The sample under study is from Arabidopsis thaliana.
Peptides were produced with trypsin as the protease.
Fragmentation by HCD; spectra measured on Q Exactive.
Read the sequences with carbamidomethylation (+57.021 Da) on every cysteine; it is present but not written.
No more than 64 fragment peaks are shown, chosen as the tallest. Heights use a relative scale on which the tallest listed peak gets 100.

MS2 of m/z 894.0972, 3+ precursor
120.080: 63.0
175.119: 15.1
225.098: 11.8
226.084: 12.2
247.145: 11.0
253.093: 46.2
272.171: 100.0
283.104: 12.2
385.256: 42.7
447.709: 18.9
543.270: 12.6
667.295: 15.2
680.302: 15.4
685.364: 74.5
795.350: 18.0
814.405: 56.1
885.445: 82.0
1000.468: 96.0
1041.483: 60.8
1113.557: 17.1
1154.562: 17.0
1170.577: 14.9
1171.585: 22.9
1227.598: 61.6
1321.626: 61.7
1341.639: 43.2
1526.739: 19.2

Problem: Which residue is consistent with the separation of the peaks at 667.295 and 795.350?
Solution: Taking the difference yields 128.055, in agreement with glutamine (Q), residue mass 128.059.

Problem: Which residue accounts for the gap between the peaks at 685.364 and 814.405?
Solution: The residue mass of glutamate (E) is 129.043, which matches the gap of 129.041.

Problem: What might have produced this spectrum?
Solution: DHPGM(+15.99)IQVFLGQNGGLDAEGNELPR, very strong

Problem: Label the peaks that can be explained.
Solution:
imm. F: 120.080
y1+: 175.119
a2+: 225.098
internal VF: 247.145
b2+: 253.093
y2+: 272.171
y3+: 385.256
b8++: 447.709
b6+: 667.295
y6+: 685.364
b7+: 795.350
y7+: 814.405
y8+: 885.445
y9+: 1000.468
b9+: 1041.483
y10+: 1113.557
b10+: 1154.562
y11+: 1170.577
y12+: 1227.598
b12-H2O+: 1321.626
y13+: 1341.639
y15+: 1526.739

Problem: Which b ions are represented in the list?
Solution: b2, b6, b7, b8, b9 and b10.

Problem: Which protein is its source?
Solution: Cellulose synthase A catalytic subunit 3 [UDP-forming] (CESA3, Q941L0), residues 480 to 504; number of other genes with the same peptide: 1.

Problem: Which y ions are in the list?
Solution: y1, y2, y3, y6, y7, y8, y9, y10, y11, y12, y13 and y15.

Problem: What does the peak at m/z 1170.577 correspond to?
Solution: That's y11+ at m/z 1170.577, in other words the last 11 residues (GLDAEGNELPR), charge 1+.